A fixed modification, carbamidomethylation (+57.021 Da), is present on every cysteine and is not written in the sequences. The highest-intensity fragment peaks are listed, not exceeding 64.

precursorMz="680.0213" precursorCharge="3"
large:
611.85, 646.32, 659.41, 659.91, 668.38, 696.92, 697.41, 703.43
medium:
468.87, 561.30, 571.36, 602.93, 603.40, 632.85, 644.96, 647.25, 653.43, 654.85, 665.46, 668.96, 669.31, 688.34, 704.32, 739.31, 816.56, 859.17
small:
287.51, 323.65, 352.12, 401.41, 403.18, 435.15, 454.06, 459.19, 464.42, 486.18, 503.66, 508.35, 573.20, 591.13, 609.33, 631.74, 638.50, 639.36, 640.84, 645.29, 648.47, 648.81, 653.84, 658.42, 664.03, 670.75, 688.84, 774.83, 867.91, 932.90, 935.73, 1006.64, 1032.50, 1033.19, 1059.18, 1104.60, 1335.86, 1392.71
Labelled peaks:
y3: 435.15
y6: 646.32
y6++: 323.65
y7: 703.43
y8: 816.56
y10: 1032.50
y13++: 659.41
b4: 464.42
b8: 935.73
b9: 1006.64
b10++: 561.30
b11++: 611.85
b12: 1335.86
b12++: 668.38
b13: 1392.71
b13++: 696.92
b17++: 859.17
b11-H2O++: 602.93
y6 isotope: 647.25
y7 isotope: 704.32
Call: RHGLEQTIADTLGPGGIM[+15.9949]R (secure, 99%)
Modifications: oxidation on M18
Elemental formula: C85H144N28O28S
Calculated monoisotopic mass: 2037.0426 Da
Precursor error: -0.2 ppm
Intensity explained: 52%
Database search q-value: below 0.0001
Source protein: Alpha-galactosidase (melA, P06720)
Measured neutral mass: 2037.042 Da

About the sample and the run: Sample origin: Escherichia coli. Sample details: material: cells. Protein digestion was performed with trypsin. Instrument for these spectra: LTQ Orbitrap Elite. MS2 resolution: low (0.5 m/z tolerance).